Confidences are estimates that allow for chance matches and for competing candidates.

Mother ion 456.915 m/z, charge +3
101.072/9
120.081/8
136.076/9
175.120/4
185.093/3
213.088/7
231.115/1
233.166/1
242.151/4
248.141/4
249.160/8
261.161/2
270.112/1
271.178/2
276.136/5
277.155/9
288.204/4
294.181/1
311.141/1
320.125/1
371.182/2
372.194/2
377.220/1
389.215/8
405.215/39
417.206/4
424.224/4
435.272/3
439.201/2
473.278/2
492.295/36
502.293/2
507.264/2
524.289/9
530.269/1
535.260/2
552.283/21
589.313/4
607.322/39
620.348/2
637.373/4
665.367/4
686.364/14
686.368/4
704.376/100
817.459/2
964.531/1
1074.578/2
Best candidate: YLQFLPDGFLR (almost certain, 99%)
Mods: none
Molecular formula: C67H97N15O16
Intensity explained: 90%
Bond coverage: 9 of 10
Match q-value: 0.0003
Taxon: Cucumis melo
Peaks accounted for:
ion	m/z
y1	175.120
y2	288.204
y3	435.272
y4	492.295
y5	607.322
y6	704.376
y7	817.459
y8	964.531
b2	277.155
b3	405.215
b4	552.283
b5	665.367
y2-NH3	271.178
y5-H2O	589.313
y6-H2O	686.364
y9-H2O	1074.578
b4-NH3	535.260
a2	249.160
a3	377.220
a4	524.289
a5	637.373
PD-CO internal	185.093
PD internal	213.088
FL-CO internal	233.166
LQ internal	242.151
QF-CO internal	248.141
FL internal	261.161
QF internal	276.136
DGF internal	320.125
imm Q	101.072
imm F	120.081
imm Y	136.076

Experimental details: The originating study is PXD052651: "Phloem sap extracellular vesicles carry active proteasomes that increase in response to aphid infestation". Source organism: Cucumis melo var. momordica. Recorded for this sample: material: phloem sap extracellular vesicles. Protein cleavage by trypsin. Acquisition was done on TripleTOF 5600.